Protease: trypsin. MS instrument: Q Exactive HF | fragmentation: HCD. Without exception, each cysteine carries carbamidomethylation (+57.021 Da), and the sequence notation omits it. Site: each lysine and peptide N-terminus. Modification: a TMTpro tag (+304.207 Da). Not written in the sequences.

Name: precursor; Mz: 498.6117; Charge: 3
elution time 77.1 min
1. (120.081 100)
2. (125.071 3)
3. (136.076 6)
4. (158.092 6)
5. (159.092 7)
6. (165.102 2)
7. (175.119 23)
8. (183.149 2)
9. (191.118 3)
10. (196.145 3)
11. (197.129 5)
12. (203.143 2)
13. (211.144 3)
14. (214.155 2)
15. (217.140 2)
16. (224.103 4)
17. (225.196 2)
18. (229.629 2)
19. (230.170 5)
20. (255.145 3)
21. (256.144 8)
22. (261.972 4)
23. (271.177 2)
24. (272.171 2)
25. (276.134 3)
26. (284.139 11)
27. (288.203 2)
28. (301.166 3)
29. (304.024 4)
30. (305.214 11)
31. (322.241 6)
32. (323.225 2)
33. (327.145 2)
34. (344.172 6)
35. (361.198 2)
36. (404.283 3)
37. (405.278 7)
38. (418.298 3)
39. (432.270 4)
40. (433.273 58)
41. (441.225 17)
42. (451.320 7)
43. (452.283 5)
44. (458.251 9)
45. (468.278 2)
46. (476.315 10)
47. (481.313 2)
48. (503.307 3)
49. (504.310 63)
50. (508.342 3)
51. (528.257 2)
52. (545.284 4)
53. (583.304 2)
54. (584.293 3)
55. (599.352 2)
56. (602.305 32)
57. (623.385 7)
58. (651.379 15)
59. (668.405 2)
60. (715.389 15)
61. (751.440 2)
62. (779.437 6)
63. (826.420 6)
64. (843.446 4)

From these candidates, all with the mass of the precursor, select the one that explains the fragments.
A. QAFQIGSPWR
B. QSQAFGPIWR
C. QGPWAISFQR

Candidate A. The counts of b and y ions that match are 12 for A, 3 for B and 3 for C.

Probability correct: 99%
Explained peaks:
m/z 120.08: imm F
m/z 158.09: y1-17
m/z 159.09: imm W
m/z 175.12: y1
m/z 229.63: y3^2
m/z 256.14: PW-28 internal
m/z 276.13: FQ internal
m/z 284.14: PW internal
m/z 305.21: tag ion
m/z 344.17: y2-17
m/z 361.20: y2
m/z 405.28: a1
m/z 433.27: b1
m/z 441.23: y3-17
m/z 458.25: y3
m/z 476.32: a2
m/z 504.31: b2
m/z 528.26: y4-17
m/z 545.28: y4
m/z 584.29: y5-18
m/z 602.31: y5
m/z 623.39: a3
m/z 651.38: b3
m/z 715.39: y6
m/z 751.44: a4
m/z 779.44: b4
m/z 826.42: y7-17
m/z 843.45: y7